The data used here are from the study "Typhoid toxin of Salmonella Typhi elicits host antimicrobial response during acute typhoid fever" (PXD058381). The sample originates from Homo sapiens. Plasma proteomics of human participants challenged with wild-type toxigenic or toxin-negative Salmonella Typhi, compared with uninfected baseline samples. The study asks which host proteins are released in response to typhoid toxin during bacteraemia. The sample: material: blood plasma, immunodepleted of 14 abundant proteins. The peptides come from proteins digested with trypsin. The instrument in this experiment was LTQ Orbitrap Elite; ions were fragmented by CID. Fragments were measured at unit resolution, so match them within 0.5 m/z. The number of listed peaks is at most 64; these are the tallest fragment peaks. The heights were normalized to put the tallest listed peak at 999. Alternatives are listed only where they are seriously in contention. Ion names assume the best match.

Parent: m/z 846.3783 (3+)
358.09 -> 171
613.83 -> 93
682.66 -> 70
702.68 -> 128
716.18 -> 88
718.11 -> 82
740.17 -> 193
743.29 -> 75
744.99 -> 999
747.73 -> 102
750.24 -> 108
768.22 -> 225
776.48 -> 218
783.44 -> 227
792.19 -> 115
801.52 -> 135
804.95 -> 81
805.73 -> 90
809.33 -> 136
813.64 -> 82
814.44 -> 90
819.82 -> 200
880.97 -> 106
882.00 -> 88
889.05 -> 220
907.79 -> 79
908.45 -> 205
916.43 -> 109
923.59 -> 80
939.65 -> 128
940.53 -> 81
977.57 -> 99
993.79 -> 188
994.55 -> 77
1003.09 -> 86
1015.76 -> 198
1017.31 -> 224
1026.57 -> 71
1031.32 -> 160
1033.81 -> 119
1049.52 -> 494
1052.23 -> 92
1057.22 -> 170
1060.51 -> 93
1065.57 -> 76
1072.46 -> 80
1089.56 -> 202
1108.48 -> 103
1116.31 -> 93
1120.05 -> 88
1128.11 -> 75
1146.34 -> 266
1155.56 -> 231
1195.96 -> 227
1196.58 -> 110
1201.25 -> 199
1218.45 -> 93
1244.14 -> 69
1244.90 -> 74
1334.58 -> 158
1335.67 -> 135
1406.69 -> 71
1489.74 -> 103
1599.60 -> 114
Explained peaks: y12²⁺ 744.99 | b11 1049.52 | y10-H2O 1155.56 | b22²⁺ 1195.96 | y7 or b9 776.48 | y13²⁺ 801.52 | y8 939.65 | y8 13C 940.53
Match: SGAGTEDSAC(+57.02)IPW(+31.99)AYYSTVDQVK (uncertain)
Precursor neutral mass: 2536.113 Da